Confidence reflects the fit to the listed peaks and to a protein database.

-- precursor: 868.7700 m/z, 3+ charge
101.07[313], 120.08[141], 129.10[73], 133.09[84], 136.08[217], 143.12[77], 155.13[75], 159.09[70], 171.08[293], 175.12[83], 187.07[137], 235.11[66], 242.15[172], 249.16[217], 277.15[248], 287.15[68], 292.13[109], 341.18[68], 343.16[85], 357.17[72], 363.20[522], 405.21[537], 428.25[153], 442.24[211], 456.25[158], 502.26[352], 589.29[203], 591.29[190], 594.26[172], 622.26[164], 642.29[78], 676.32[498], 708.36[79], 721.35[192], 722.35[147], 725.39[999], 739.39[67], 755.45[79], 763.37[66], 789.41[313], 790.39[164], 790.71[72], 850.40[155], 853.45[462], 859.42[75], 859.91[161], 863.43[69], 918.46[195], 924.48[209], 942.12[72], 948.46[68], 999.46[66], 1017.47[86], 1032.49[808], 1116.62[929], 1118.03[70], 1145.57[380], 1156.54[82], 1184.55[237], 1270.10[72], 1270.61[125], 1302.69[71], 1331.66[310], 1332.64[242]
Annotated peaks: 101.07 = Q immonium | 136.08 = Y immonium | 159.09 = W immonium | 175.12 = y1 | 341.18 = b3 | 343.16 = int(QVD) | 357.17 = int(INE) | 405.21 = y3 | 502.26 = y4 | 589.29 = y5 | 591.29 = int(IYQW) | 676.32 = y6 | 721.35 = b11-H2O++ | 789.41 = y7 | 859.42 = y14-H2O++ | 859.91 = y14-NH3++ | 918.46 = y8 | 1032.49 = y9 | 1145.57 = y10 | 1331.66 = y11
Best candidate: [Acetyl]-AQVDREKIYQWINELSSPETR, 0.99
PTMs: acetylation on the N-terminus
Chemical formula: C114H178N32O38
Monoisotopic mass: 2603.2980 Da
Mass error: -3.8 ppm
Intensity explained: 39%
Bond coverage: 11 of 20
Protein match: CCR4-NOT transcription complex subunit 9 (CNOT9, Q92600)
Location: 15-35
Species: Homo sapiens
Observed mass: 2603.288 Da
Residues whose order the peaks leave open: A1-V3, D4-Q10, E19-T20

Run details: Derived from Homo sapiens. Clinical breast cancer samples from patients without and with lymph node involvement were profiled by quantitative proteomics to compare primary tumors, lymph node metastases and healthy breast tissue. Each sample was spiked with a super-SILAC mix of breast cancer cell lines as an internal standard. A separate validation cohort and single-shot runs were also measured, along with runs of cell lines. The fragments were produced by HCD.